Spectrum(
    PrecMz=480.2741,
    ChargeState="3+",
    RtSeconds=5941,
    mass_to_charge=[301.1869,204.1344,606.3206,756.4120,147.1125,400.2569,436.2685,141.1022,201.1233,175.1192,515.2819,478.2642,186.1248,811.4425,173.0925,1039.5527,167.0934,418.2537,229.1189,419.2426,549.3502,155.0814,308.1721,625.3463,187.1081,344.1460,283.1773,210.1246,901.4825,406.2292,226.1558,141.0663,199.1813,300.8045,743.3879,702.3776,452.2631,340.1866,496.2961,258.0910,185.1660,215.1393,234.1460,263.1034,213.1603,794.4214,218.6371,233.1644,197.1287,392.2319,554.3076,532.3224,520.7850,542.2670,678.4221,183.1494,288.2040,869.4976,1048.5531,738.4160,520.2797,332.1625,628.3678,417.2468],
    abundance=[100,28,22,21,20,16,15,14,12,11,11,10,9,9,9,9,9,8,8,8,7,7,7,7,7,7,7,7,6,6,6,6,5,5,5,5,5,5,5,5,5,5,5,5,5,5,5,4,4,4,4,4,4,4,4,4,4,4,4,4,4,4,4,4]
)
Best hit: (cam)-KIHLFDIDVPGK
Conf.: low, 55%
Alternative assignments: K(cam)IHLFDIDVPGK (very low, 20%); KIH(cam)LFDIDVPGK (very low, 10%)
The peaks do not settle the modification site.
Measured neutral mass: 1437.800 Da
Peak labels (top candidate):
* 147.1125 = y1 +K
* 204.1344 = y2 +G
* 301.1869 = y3 +P
* 400.2569 = y4 +V
* 515.2819 = y5 +D
* 628.3678 = y6 +I
* 743.3879 = y7 +D
* 186.1248 = b1 +(cam)-K
* 436.2685 = b3 +IH
* 218.6371 = b3(2+)
* 549.3502 = b4 +L
* 811.4425 = b6 +FD
* 406.2292 = b6(2+)
* 1039.5527 = b8 +ID
* 520.2797 = b8(2+)
* 187.1081 = y2-NH3
* 283.1773 = y3-H2O
* 141.1022 = b2-H2O(2+)
* 418.2537 = b3-H2O
* 419.2426 = b3-NH3
* 210.1246 = b3-NH3(2+)
* 532.3224 = b4-NH3
* 678.4221 = b5-H2O
* 794.4214 = b6-NH3
* 155.0814 = int. PG
* 197.1287 = int. VP
* 201.1233 = int. DI-CO
* 229.1189 = int. DI
* 263.1034 = int. FD
* 344.1460 = int. DID
* 520.7850 = b8(2+) 13C

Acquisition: Taxonomy: Rattus norvegicus. Sample details: strain: Sprague-Dawley; material: liver; treatment: disulfiram; dose: 100 mg/kg body weight; medium: standard diet; time: 12 weeks. Proteolytic enzyme: trypsin. Acquisition: HCD on Q Exactive.